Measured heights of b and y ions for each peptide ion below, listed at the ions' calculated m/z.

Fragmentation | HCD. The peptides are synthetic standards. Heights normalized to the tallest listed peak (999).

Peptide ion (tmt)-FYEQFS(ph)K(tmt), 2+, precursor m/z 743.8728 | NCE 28
> 376.276 / 999 "y1"
> 377.239 / 609 "b1"
> 540.302 / 290 "b2"
> 543.274 / 50 "y2"
> 669.345 / 509 "b3"
> 797.403 / 260 "b4"
> 944.472 / 130 "b5"
> 1110.507 / 50 "y6"

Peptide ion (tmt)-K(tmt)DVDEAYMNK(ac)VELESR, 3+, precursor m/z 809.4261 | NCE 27
> 175.119 / 110 "y1"
> 262.151 / 430 "y2"
> 351.731 / 480 "b2++"
> 391.194 / 110 "y3"
> 401.265 / 120 "b3++"
> 451.751 / 40 "y7++"
> 458.779 / 999 "b4++"
> 504.278 / 200 "y4"
> 508.772 / 40 "y8++"
> 523.300 / 410 "b5++"
> 558.819 / 569 "b6++"
> 574.292 / 40 "y9++"
> 633.320 / 300 "y5"
> 640.350 / 679 "b7++"
> 705.871 / 300 "b8++"
> 732.389 / 330 "y6"
> 762.892 / 200 "b9++"
> 847.945 / 340 "b10++"
> 897.479 / 110 "b11++"
> 902.494 / 140 "y7"
> 916.550 / 190 "b4"
> 962.000 / 140 "b12++"
> 1016.537 / 240 "y8"
> 1018.542 / 90 "b13++"
> 1083.064 / 40 "b14++"
> 1116.630 / 60 "b6"
> 1147.578 / 150 "y9"
> 1279.693 / 50 "b7"
> 1310.641 / 40 "y10"
> 1381.678 / 50 "y11"
> 1510.721 / 100 "y12"

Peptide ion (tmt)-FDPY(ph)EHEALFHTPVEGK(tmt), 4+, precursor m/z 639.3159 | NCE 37
> 376.276 / 589 "y1"
> 377.239 / 50 "b1"
> 379.734 / 230 "y5++"
> 430.258 / 40 "y6++"
> 433.297 / 519 "y2"
> 492.266 / 849 "b2"
> 549.728 / 310 "b6++"
> 562.340 / 999 "y3"
> 589.318 / 90 "b3"
> 599.601 / 50 "b12+++"
> 614.250 / 450 "b7++"
> 649.768 / 819 "b8++"
> 661.408 / 370 "y4"
> 706.310 / 509 "b9++"
> 758.461 / 609 "y5"
> 779.844 / 160 "b10++"
> 832.348 / 70 "b4"
> 859.509 / 40 "y6"
> 961.391 / 70 "b5"

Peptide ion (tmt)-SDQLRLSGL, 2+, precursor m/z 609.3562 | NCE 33
> 132.102 / 110 "y1"
> 189.123 / 210 "y2"
> 276.155 / 160 "y3"
> 317.202 / 100 "b1"
> 389.239 / 40 "y4"
> 415.240 / 559 "b5++"
> 432.229 / 999 "b2"
> 471.782 / 110 "b6++"
> 515.298 / 170 "b7++"
> 543.809 / 210 "b8++"
> 545.341 / 60 "y5"
> 560.288 / 390 "b3"
> 658.425 / 60 "y6"
> 673.372 / 180 "b4"
> 786.483 / 529 "y7"
> 901.510 / 90 "y8"

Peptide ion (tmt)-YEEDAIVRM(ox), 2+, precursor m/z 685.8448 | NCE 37
> 166.053 / 40 "y1"
> 393.234 / 130 "b1"
> 522.276 / 150 "b2"
> 603.322 / 170 "b8++"
> 605.344 / 70 "y5"
> 651.319 / 140 "b3"
> 720.371 / 10 "y6"
> 766.346 / 999 "b4"
> 837.383 / 859 "b5"
> 950.467 / 579 "b6"
> 1049.535 / 270 "b7"

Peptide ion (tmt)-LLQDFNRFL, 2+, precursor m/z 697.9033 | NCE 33
> 132.102 / 20 "y1"
> 279.170 / 130 "y2"
> 343.254 / 450 "b1"
> 435.271 / 40 "y3"
> 456.338 / 260 "b2"
> 549.314 / 40 "y4"
> 558.822 / 659 "b7++"
> 584.397 / 180 "b3"
> 632.356 / 190 "b8++"
> 696.383 / 889 "y5"
> 699.424 / 999 "b4"
> 811.410 / 80 "y6"
> 846.492 / 100 "b5"
> 939.468 / 130 "y7"
> 960.535 / 60 "b6"
> 1052.552 / 230 "y8"

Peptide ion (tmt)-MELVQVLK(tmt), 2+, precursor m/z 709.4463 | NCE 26
> 361.211 / 440 "b1"
> 376.276 / 999 "y1"
> 489.360 / 759 "y2"
> 490.253 / 769 "b2"
> 588.428 / 529 "y3"
> 603.337 / 729 "b3"
> 702.406 / 969 "b4"
> 716.487 / 969 "y4"
> 815.555 / 639 "y5"
> 830.464 / 679 "b5"
> 928.639 / 539 "y6"
> 929.533 / 589 "b6"
> 1042.617 / 569 "b7"
> 1057.682 / 420 "y7"

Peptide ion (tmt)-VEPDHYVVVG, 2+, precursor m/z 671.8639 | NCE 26
> 175.108 / 10 "y2"
> 274.176 / 10 "y3"
> 404.214 / 200 "b5++"
> 458.281 / 10 "b2"
> 485.745 / 539 "b6++"
> 535.279 / 919 "b7++"
> 584.814 / 999 "b8++"
> 634.348 / 260 "b9++"
> 670.361 / 30 "b4"
> 807.420 / 50 "b5"
> 970.483 / 20 "b6"
> 1069.552 / 10 "b7"

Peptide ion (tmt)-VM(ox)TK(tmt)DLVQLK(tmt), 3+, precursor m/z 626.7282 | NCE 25
> 376.276 / 125 "y1"
> 489.360 / 125 "y2"
> 525.307 / 999 "b5++"
> 581.849 / 250 "b6++"
> 617.418 / 250 "y3"
> 631.383 / 375 "b7++"
> 695.412 / 250 "b8++"
> 751.954 / 125 "b9++"
> 829.571 / 500 "y5"

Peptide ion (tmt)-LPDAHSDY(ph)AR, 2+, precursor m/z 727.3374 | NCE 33
> 175.119 / 170 "y1"
> 246.156 / 20 "y2"
> 343.254 / 999 "b1"
> 440.307 / 10 "b2"
> 450.174 / 30 "y7++"
> 483.248 / 30 "b7++"
> 489.186 / 260 "y3"
> 507.687 / 10 "y8++"
> 555.334 / 529 "b3"
> 556.214 / 190 "y9++"
> 604.213 / 30 "y4"
> 604.763 / 70 "b8++"
> 626.371 / 90 "b4"
> 640.281 / 80 "b9++"
> 691.245 / 100 "y5"
> 763.430 / 70 "b5"
> 828.304 / 70 "y6"
> 850.462 / 20 "b6"
> 899.341 / 440 "y7"
> 965.489 / 120 "b7"
> 1111.420 / 659 "y9"
> 1208.519 / 10 "b8"
> 1279.556 / 50 "b9"

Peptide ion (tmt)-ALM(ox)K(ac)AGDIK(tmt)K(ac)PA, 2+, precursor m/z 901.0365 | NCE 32
> 187.108 / 70 "y2"
> 301.207 / 200 "b1"
> 357.213 / 80 "y3"
> 414.291 / 190 "b2"
> 561.327 / 50 "b3"
> 714.471 / 100 "y4"
> 722.934 / 220 "b9++"
> 731.432 / 80 "b4"
> 802.469 / 60 "b5"
> 807.986 / 999 "b10++"
> 827.555 / 220 "y5"
> 856.513 / 40 "b11++"
> 942.582 / 20 "y6"
> 974.518 / 110 "b7"
> 999.604 / 90 "y7"
> 1070.641 / 80 "y8"
> 1087.602 / 30 "b8"
> 1240.746 / 40 "y9"
> 1387.782 / 10 "y10"